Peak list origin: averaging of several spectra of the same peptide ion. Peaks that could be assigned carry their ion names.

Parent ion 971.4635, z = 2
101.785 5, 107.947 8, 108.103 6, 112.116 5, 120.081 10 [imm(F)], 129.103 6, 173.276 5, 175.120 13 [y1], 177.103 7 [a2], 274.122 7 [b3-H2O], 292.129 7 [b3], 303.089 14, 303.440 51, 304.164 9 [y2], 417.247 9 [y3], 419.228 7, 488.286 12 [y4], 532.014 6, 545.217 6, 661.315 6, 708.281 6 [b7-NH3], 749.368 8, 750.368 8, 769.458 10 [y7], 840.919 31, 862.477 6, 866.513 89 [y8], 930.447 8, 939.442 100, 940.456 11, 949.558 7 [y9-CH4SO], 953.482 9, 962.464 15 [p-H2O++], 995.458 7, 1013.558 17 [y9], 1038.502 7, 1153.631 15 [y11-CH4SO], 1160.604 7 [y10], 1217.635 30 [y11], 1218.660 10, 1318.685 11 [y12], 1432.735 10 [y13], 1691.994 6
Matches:
1) GFSAM[+15.9949]NTGFM[+15.9949]PPLAAIER (99%)
PTMs: oxidation on M5 and oxidation on M10
Molecular formula: C85H132N22O26S2
Theoretical neutral mass: 1940.9125 Da
Explained intensity: 46%
Cleavages seen: 12 of 17
Residues the ladder does not order: G1-S3, A4-M5, P12-A14

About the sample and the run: Source species: Escherichia coli. Peptide fragmentation: HCD.